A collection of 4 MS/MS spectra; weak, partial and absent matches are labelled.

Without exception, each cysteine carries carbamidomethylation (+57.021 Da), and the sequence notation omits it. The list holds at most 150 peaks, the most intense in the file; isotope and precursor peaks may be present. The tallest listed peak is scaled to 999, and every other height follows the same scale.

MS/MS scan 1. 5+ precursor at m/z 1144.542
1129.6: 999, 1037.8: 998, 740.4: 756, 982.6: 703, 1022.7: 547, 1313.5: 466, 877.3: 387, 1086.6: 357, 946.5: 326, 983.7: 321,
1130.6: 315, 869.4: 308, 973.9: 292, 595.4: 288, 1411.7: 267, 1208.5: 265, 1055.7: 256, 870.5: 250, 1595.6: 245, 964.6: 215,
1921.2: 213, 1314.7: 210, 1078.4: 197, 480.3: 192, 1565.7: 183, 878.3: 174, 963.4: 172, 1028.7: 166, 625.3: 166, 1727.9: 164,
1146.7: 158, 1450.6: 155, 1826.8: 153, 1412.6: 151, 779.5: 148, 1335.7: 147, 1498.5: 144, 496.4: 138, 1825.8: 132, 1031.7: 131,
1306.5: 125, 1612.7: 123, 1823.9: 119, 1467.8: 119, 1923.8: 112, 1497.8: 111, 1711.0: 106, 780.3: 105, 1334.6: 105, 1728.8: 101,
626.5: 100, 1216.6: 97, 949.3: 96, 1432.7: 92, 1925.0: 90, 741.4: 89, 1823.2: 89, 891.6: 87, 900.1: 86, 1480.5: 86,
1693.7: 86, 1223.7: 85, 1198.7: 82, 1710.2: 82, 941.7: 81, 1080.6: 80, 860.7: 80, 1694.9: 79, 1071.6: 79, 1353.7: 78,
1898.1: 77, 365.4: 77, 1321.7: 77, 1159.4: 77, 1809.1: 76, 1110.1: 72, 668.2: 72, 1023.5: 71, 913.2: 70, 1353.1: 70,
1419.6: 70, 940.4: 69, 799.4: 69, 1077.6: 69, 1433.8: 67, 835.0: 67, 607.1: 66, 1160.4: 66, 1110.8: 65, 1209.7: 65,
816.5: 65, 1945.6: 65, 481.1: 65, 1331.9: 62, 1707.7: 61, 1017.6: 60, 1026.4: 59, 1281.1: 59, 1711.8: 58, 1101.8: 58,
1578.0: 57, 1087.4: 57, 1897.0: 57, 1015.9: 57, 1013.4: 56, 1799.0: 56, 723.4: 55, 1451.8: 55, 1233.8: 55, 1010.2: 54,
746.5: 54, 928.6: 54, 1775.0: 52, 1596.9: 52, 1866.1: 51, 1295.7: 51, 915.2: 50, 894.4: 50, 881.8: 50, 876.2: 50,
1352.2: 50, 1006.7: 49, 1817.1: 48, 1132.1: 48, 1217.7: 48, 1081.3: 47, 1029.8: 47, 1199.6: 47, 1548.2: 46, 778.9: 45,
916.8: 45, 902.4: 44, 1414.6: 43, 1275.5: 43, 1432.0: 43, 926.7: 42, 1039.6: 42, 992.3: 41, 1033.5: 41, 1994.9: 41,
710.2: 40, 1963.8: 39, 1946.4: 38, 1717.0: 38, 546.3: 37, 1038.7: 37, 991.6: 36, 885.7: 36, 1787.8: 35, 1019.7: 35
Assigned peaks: -
Sequence: unassigned

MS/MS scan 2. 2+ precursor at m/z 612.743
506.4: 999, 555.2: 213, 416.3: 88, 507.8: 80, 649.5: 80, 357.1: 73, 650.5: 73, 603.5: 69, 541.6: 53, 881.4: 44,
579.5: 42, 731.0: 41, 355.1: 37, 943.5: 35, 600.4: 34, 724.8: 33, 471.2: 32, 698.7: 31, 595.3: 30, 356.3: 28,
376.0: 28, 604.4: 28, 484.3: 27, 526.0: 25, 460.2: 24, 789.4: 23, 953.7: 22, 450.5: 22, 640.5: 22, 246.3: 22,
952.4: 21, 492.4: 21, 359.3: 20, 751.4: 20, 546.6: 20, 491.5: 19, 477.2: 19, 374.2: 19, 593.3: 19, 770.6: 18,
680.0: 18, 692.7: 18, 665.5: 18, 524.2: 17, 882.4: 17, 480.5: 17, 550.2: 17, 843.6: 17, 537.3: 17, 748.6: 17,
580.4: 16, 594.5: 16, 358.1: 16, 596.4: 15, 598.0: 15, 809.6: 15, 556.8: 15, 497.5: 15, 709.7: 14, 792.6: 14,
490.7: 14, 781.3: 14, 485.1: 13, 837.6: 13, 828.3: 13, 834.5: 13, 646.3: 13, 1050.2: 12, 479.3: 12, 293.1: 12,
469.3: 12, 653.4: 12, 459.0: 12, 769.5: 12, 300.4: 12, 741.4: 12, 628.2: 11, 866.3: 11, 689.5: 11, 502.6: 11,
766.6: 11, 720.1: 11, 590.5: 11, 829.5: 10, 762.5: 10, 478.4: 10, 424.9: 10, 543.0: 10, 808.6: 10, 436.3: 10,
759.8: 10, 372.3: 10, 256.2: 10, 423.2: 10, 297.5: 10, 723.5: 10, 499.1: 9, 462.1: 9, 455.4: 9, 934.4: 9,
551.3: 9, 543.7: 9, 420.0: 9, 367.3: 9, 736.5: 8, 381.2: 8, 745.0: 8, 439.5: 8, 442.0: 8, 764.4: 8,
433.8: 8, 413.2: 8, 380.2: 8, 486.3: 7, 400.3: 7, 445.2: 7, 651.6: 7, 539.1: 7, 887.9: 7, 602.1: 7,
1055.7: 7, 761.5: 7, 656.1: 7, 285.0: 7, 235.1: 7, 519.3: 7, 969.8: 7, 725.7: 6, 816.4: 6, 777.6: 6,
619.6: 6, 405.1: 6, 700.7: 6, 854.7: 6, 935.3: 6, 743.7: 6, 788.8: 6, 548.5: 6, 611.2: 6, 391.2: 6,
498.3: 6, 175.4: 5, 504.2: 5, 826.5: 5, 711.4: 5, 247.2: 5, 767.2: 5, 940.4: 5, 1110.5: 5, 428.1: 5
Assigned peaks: -
Sequence: unassigned

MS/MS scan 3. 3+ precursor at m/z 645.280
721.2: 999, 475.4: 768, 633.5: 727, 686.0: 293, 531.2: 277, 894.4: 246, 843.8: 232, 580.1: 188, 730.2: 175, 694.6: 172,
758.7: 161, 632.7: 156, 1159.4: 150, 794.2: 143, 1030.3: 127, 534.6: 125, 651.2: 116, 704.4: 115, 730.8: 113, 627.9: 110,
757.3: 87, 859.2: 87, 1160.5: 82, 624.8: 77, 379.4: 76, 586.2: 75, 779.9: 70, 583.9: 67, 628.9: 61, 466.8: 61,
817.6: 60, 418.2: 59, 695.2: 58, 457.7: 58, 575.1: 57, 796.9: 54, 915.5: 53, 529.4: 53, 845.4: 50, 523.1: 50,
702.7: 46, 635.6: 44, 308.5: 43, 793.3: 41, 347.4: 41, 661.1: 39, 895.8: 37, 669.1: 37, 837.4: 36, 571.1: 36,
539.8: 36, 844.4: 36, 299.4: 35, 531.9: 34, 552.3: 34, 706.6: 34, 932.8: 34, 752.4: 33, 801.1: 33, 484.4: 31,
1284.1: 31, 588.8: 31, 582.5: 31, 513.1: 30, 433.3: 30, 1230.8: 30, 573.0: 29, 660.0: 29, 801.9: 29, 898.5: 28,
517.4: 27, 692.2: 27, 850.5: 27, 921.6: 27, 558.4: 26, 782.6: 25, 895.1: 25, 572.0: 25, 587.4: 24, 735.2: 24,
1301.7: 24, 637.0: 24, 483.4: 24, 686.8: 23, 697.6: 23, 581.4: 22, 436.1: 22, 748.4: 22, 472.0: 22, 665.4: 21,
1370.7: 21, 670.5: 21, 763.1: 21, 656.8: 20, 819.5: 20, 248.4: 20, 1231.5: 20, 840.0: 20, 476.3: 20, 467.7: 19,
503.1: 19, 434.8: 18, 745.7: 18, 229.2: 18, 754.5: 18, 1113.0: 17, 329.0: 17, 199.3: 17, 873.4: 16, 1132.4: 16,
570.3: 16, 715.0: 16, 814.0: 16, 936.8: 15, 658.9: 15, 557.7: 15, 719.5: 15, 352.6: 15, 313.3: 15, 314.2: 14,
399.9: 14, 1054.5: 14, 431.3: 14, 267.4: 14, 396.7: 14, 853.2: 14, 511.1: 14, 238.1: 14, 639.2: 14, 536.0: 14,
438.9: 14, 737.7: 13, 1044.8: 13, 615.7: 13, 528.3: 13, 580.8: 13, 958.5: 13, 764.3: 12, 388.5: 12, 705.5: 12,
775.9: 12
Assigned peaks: -
Sequence: not identified

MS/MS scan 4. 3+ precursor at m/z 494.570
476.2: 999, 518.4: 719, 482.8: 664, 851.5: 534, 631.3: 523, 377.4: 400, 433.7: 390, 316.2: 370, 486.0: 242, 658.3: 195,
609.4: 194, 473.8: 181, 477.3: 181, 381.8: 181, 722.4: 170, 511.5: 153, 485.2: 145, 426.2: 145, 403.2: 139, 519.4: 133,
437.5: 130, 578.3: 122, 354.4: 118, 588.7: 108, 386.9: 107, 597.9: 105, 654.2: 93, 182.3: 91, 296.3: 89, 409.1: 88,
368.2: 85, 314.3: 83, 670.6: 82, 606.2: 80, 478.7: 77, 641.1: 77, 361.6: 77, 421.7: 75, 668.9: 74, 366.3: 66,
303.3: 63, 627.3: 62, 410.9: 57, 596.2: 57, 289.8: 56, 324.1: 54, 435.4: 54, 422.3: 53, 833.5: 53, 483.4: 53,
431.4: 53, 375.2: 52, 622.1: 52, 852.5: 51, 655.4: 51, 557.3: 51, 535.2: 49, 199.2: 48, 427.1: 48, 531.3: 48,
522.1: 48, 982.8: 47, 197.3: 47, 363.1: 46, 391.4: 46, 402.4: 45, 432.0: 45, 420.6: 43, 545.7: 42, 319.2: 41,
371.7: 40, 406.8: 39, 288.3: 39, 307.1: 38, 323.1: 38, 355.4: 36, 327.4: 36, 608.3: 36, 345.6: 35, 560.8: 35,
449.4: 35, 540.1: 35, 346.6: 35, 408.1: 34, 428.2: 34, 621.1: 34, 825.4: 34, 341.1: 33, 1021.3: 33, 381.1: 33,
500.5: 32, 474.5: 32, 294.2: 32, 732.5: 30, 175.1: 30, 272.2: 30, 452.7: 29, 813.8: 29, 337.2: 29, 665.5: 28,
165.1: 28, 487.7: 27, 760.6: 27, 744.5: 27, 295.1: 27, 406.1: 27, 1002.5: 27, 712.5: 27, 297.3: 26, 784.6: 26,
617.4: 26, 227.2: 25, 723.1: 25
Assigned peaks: y_2 = 288.3 | y_5++ = 316.2 | b_7-H3PO4++ = 377.4 | y_3 = 403.2 | b_7++ = 426.2 | b_8-H3PO4++ = 433.7 | y_7++ = 437.5 | b_8-H2O++ = 473.8 | b_4-H2O = 476.2 | b_8++ = 482.8 | y_8-H2O++ = 486.0 | y_4 = 518.4 | y_4 13C = 519.4 | b_10++ = 597.9 | b_5 = 609.4 | y_5 = 631.3 | b_11++ or y_11-H2O++ = 654.2 | b_6 = 722.4 | b_7 = 851.5 | b_7 13C = 852.5
Sequence: RGS(+79.97)LDLELDDLR
Confidence: highly likely
Modifications: phosphorylation on S3 | Bond coverage: 6 of 11

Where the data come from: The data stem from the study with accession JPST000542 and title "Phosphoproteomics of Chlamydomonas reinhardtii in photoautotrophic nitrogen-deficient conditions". enzyme=trypsin. The instrument in this experiment was LTQ Orbitrap. MS2 resolution: low (0.5 m/z tolerance).